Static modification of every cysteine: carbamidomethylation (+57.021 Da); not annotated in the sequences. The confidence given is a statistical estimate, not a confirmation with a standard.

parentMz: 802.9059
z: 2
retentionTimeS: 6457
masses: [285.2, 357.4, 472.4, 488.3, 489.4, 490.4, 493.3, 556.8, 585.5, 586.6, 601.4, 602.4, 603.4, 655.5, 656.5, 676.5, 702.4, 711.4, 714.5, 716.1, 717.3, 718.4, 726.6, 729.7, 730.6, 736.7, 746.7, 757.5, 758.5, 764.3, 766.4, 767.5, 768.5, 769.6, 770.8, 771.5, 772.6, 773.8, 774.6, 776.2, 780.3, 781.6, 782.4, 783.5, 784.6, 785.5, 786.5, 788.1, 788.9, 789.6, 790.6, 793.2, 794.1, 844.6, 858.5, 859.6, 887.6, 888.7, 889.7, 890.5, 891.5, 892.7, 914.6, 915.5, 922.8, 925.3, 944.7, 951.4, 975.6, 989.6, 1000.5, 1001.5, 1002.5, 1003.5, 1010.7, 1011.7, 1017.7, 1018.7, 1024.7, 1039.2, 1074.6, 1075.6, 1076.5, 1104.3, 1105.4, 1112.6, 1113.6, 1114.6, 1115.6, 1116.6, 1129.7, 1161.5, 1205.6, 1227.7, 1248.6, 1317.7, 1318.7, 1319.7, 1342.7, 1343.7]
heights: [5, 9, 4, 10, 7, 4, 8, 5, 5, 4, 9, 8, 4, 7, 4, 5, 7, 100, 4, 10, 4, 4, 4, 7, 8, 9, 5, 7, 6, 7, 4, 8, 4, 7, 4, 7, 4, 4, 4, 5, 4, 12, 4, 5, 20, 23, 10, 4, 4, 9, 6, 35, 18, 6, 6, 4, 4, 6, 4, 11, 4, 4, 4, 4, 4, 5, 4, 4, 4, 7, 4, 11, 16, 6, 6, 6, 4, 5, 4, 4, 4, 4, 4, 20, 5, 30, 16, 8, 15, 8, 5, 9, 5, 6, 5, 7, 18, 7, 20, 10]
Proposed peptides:
1. YVDDPTISEIDPLK - secure
Modified residues: none; Chemical formula: C72H113N15O26; Monoisotopic mass: 1603.7981 Da; Precursor error: -0.5 ppm; Backbone bonds with an ion: 8 of 13; Residues the ladder does not order: Y1-V2, P5-T6, I7-S8, P12-K14
Fragment ions: y3 357.4, y4 472.4, y5 585.5, y6 714.5, y8 914.6, y10 1112.6, y11 1227.7, y12 1342.7, b4 493.3, b11 1248.6, y7-H2O 783.5, b9-H2O 1002.5, b10-H2O 1115.6, b9-H2O 13C 1003.5, y10 13C 1113.6, b10-H2O 13C 1116.6, y12 13C 1343.7

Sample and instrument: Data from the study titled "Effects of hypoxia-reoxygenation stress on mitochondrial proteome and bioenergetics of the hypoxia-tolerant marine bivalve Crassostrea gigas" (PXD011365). Species sampled: Magallana gigas. Gill mitochondria isolated; total proteins separated by 1D PAGE and in-gel trypsin digested (LTQ Orbitrap Classic), or phosphoproteins enriched with Pro-Q Diamond, short 1D PAGE cleanup, in-gel digestion, StageTips; C18 nanoLC, data-dependent CID MS/MS on LTQ Orbitrap Velos. Sample details: material: gill mitochondria; extract: phosphoprotein-enriched mitochondrial proteins. The protease used was trypsin. The data were collected using CID fragmentation. Expect fragment mass errors of up to 0.5 m/z.